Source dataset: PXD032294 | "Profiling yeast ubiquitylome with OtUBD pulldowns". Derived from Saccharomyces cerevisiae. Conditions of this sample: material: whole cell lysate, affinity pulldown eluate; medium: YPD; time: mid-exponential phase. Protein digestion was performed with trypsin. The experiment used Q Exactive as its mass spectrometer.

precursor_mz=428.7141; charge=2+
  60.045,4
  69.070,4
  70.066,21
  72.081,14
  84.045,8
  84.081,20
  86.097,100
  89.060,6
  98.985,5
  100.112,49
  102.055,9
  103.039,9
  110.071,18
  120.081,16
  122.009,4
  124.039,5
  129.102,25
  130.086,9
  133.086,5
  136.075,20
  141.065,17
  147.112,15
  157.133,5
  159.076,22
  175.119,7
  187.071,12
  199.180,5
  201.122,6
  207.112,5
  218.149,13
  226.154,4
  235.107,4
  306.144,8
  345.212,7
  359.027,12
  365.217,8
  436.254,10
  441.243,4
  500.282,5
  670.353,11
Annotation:
- y1 +K, 147.112
- y2 +A, 218.149
- y3 +F, 365.217
- y4 +A, 436.254
- y6 +SF, 670.353
- b2 +GE, 187.071
- y1-H2O, 129.102
- y1-NH3, 130.086
- y2-NH3, 201.122
- a2, 159.076
- int(SFA), 306.144
- imm. S, 60.045
- imm. E-H2O, 84.045
- imm. K-NH3, 84.081
- imm. E, 102.055
- imm. F, 120.081
Top candidate: GESFAFAK
Confidence: confident
PTMs: none
Precursor mass error: +1.1 ppm
Matched intensity: 37%
Backbone bonds with an ion: 5 of 7
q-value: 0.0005
Protein's organism: Saccharomyces cerevisiae
Measured neutral mass: 855.414 Da
Order not fixed by the main ion series: G1-E2, S3-F4